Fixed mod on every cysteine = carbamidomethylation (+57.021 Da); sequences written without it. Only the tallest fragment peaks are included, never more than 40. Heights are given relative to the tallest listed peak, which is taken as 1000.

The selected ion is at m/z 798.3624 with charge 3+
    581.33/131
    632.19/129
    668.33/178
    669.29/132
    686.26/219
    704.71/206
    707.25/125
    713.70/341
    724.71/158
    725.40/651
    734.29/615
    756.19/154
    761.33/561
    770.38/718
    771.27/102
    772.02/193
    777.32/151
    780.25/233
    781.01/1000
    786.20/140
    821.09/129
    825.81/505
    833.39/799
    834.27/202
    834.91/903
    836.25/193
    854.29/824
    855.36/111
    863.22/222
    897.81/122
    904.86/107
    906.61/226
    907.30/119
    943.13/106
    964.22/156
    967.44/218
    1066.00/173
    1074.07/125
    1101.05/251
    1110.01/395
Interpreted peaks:
ion	m/z
y4	581.33
b11 2+	632.19
y5 or b6-H2O	668.33
b6	686.26
y6-H2O	707.25
b12 2+	713.70
y6	725.40
b13 2+	770.38
y13 2+	781.01
b7	833.39
b7 M+1	834.27
b14 2+	834.91
y7-H2O	836.25
y7	854.29
y7 M+1	855.36
y15 2+	904.86
b16 2+	907.30
y8	967.44
b19 2+	1110.01
Leading candidate: AREDLTFPADM[Oxidation]YLEGSDQYR
Reliability: confident
Elemental formula: C103H153N27O37S
Mass error: +0.5 ppm
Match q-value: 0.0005
Protein: Isoleucine--tRNA ligase (ileS, A0A2T5IR36)
Protein positions: 539-558
Taxon: Trichococcus patagoniensis
Order taken from the database: A1-L5, P8-M11, G15-S16, D17-Y19

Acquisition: Source species: Trichococcus patagoniensis. Recorded for this sample: strain: DSM 18806T; material: cells; treatment: growth at 30 °C; extract: French press lysate, in-gel tryptic digest; fraction: gel slice a. Peptides were produced with trypsin as the protease. Note that the data were acquired on LTQ Orbitrap with CID fragmentation. Fragment masses are of low resolution, good to about 0.5 m/z.